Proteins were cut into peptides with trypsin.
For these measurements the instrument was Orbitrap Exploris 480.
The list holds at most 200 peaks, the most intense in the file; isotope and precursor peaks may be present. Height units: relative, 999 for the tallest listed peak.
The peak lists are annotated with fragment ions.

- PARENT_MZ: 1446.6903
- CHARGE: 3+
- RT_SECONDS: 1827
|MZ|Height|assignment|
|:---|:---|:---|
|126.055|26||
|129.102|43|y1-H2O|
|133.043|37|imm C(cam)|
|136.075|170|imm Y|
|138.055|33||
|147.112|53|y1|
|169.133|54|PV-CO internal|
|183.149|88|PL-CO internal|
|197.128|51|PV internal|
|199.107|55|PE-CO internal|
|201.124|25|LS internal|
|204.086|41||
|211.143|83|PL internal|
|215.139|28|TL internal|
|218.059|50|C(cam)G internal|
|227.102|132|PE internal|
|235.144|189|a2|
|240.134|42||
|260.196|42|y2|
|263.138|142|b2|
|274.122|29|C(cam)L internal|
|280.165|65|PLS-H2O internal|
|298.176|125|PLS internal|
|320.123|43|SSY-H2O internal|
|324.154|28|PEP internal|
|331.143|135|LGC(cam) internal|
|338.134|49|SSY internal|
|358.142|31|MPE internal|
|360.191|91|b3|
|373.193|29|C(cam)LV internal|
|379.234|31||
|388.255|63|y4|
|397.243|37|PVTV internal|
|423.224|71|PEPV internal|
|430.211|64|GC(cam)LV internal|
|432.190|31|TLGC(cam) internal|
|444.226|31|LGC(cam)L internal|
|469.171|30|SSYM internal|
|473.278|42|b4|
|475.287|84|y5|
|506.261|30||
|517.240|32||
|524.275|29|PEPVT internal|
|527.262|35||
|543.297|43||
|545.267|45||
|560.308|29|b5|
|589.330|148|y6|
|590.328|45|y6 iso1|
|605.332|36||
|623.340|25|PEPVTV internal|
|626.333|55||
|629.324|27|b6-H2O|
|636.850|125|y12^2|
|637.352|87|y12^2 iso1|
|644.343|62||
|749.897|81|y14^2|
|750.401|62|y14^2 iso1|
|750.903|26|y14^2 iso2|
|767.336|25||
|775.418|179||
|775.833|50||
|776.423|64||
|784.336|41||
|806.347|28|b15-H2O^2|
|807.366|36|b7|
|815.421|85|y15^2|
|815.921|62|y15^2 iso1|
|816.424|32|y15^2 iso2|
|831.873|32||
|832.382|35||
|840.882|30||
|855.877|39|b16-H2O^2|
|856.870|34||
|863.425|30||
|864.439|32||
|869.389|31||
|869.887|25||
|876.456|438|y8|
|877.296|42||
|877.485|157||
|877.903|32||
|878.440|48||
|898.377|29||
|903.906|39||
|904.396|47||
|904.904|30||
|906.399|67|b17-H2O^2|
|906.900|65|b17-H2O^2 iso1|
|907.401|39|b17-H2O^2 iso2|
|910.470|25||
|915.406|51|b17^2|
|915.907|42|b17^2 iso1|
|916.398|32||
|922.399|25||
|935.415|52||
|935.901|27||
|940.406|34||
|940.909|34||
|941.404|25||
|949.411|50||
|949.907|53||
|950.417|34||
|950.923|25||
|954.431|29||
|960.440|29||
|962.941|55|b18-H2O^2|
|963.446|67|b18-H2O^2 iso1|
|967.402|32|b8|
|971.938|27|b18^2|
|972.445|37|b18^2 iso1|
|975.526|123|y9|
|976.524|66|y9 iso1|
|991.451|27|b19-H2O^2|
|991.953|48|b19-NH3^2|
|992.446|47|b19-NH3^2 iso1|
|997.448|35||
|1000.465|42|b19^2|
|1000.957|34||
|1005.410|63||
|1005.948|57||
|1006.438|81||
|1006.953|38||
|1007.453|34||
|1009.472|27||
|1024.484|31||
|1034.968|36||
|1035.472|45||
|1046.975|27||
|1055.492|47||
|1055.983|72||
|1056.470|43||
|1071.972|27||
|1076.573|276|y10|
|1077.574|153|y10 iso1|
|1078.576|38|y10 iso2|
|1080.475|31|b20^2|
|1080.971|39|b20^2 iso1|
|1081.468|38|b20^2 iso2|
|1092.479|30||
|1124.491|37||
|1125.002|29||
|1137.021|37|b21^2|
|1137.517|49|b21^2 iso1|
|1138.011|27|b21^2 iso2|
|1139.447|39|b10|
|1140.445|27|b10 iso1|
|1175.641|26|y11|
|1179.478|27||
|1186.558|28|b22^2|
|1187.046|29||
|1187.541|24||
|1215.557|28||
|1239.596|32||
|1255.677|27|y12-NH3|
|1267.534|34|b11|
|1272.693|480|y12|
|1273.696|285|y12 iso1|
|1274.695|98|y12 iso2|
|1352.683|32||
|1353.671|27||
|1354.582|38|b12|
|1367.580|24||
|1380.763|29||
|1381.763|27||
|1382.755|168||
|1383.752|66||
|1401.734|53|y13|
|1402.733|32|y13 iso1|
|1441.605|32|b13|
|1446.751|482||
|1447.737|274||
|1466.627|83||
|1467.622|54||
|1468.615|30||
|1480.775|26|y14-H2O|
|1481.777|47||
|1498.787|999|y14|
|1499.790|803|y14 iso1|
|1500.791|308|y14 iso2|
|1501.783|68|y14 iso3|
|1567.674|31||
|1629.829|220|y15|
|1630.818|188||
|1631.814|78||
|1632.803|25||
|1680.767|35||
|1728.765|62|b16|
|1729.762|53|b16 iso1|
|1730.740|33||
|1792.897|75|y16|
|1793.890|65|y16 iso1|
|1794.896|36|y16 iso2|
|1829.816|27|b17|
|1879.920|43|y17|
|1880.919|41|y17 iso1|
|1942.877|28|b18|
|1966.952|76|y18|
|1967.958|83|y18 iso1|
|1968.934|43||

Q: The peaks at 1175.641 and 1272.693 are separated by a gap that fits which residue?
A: The separation is 97.052, consistent with proline (P) at residue mass 97.053.

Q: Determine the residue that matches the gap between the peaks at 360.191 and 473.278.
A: A difference of 113.087 is observed; it matches leucine or isoleucine (L/I), residue mass 113.084.

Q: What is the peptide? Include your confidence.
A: VYPLSSC(cam)C(cam)GDKSSSTVTLGC(cam)LVSSYMPEPVTVTWNSGALK
How sure: very high, 99%